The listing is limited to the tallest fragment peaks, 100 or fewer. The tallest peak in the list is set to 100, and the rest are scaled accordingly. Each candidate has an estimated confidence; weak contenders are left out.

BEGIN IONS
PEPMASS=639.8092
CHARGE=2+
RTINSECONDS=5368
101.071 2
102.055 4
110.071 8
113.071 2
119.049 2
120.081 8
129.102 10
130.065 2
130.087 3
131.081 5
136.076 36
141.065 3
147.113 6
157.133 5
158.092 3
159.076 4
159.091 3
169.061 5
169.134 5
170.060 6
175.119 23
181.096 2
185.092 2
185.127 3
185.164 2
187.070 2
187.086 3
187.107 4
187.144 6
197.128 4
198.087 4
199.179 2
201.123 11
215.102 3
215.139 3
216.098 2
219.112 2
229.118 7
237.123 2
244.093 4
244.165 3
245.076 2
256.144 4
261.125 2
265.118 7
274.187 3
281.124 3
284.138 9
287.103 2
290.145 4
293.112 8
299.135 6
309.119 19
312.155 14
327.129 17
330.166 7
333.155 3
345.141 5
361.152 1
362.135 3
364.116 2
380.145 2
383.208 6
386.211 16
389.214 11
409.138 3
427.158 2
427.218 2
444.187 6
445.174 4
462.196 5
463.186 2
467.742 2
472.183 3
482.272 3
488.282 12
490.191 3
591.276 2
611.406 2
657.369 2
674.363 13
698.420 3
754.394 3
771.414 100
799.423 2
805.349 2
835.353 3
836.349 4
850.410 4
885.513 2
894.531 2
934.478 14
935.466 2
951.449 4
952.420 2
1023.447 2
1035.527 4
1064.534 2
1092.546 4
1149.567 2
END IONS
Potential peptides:
* EGGTYPWVVDR - firm
Elemental formula: C58H83N15O18 | Monoisotopic mass: 1277.6041 Da | Explained intensity: 57% | Bond coverage: 10 of 10 | Precursor neutral mass: 1277.604 Da | Residues the ladder does not order: none
Peak assignments: a1 = 102.055 | Y immonium = 136.076 | y1-NH3 = 158.092 | a2 = 159.076 | W immonium = 159.091 | b2-H2O = 169.061 | y1 = 175.119 | b2 = 187.070 | internal VD-CO = 187.107 | internal VD = 215.102 | a3 = 216.098 | internal TY-CO = 237.123 | b3 = 244.093 | internal PW-CO = 256.144 | internal YP = 261.125 | internal TY = 265.118 | internal PW = 284.138 | y2 = 290.145 | b4-H2O = 327.129 | b4 = 345.141 | internal PWV = 383.208 | y6(2+) = 386.211 | y3 = 389.214 | y7(2+) = 467.742 | internal PWVV = 482.272 | y4 = 488.282 | b5-H2O = 490.191 | y5 = 674.363 | y6-NH3 = 754.394 | y6 = 771.414 | y7 = 934.478 | y8 = 1035.527 | y9 = 1092.546 | y10 = 1149.567

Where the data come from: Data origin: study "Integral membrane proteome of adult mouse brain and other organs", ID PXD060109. The sample originates from Mus musculus. Sample details: genotype: wild type; material: spleen; extract: integral membrane fraction (carbonate-extracted); time: adult. Digest: trypsin.